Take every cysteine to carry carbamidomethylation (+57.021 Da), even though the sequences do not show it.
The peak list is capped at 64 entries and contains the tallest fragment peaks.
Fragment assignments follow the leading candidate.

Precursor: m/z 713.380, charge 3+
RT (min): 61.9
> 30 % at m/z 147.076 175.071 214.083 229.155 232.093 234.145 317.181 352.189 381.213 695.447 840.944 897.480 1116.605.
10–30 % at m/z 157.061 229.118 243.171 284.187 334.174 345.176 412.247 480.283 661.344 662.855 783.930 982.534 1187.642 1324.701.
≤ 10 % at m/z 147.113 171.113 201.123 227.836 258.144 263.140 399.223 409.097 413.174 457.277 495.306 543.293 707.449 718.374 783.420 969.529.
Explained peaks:
- 147.113: y1
- 234.145: y2
- 381.213: y3
- 480.283: y4
- 707.449: y6
- 969.529: y8
- 1116.605: y9
- 1187.642: y10
- 1324.701: y11
- 662.855: y11++
- 783.420: y13++
- 840.944: y14++
- 897.480: y15++
- 982.534: y17++
- 175.071: b2
- 232.093: b3
- 345.176: b4
- 718.374: y12-NH3++
- 157.061: b2-H2O
- 214.083: b3-H2O
- 147.076: a2
- 317.181: a4
- 171.113: GL internal
- 201.123: LD-CO internal
- 229.118: LD internal
- 258.144: SGL internal
- 334.174: VFS internal
- 399.223: GLLD internal
Peptide call: SSGLLDLQHAFFDKVVFSK
Confidence in the match: 0.99
Mods: none
Intensity explained: 69%
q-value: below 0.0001
Measured neutral mass: 2137.118 Da
Order taken from the database: L7-Q8, F12-D13, K14-V15

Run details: The material is from Myxococcus xanthus DK 1622. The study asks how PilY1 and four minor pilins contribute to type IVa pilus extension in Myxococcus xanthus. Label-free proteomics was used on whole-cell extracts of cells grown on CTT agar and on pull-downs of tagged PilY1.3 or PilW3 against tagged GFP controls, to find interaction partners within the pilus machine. Recorded for this sample: strain: DK1622 derivative. The proteins had been digested by trypsin. Recorded on Q Exactive.